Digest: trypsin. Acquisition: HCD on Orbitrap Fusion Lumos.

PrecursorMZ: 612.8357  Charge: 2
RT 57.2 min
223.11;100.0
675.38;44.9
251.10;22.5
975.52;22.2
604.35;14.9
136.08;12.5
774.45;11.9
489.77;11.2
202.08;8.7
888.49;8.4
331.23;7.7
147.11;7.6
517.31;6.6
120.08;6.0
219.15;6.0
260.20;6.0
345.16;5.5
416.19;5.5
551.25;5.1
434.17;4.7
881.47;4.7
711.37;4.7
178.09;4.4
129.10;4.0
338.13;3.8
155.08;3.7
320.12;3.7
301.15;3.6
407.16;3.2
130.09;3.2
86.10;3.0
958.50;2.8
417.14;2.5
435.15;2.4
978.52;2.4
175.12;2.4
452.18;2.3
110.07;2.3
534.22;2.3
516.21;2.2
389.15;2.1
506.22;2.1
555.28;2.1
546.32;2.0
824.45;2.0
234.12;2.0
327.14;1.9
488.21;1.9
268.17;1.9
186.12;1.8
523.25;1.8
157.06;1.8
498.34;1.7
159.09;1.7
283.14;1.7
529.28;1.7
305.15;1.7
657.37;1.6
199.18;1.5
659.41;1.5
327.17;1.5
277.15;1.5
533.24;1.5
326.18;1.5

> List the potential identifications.
VFPGLGVYSASK (99%)

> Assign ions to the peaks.
y1 147.11 | y5 555.28 | y7 711.37 | y8 824.45 | y9 881.47 | y10 978.52 | y10^2+ 489.77 | y1-H2O 129.10 | y1-NH3 130.09 | b3-H2O 326.18 | a2 219.15 | L/I immonium 86.10 | F immonium 120.08 | Y immonium 136.08